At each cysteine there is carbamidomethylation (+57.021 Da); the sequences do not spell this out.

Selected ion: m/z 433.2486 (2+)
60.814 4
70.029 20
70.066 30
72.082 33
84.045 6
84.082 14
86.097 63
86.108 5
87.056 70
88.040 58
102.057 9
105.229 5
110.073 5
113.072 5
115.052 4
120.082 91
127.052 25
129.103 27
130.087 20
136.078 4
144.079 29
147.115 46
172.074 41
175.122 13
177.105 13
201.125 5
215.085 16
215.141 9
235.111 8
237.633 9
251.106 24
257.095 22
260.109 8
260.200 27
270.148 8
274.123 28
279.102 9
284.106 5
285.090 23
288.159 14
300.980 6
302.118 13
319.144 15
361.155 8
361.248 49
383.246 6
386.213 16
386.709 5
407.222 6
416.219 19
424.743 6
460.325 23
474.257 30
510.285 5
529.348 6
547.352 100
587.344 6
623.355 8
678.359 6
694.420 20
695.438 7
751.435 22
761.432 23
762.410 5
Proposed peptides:
  NGFSVTLK [firm, 99%]
Modified residues: none
Elemental formula: C39H64N10O12
Monoisotopic mass: 864.4705 Da
Error: +14.0 ppm
Share of listed intensity explained: 60%
Cleavages seen: 7 of 7
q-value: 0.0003
Protein: Solute carrier family 25 member 3 (SLC25A3, Q00325)
Position in protein: 105-112
Species: Homo sapiens
Neutral mass: 864.483 Da
Termini: one end was not made by the enzyme
Explained peaks: V immonium = 72.082, K-NH3 immonium = 84.082, L/I immonium = 86.097, a1 = 87.056, F immonium = 120.082, y1-H2O = 129.103, y1-NH3 = 130.087, a2 = 144.079, y1 = 147.115, b2 = 172.074, internal VT = 201.125, internal TL = 215.141, internal FS = 235.111, y2 = 260.200, internal SVT-H2O = 270.148, internal SVT = 288.159, b3-NH3 = 302.118, b3 = 319.144, y3 = 361.248, y4 = 460.325, y5-H2O = 529.348, y5 = 547.352, y6 = 694.420, y7 = 751.435

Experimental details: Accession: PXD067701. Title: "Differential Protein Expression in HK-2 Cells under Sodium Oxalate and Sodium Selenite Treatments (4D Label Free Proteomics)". Biological source: Homo sapiens. Conditions of this sample: strain: HK-2; material: cells; treatment: sodium oxalate. Proteins were proteolysed with trypsin. The mass spectrometer used was Q Exactive, with HCD as the fragmentation method.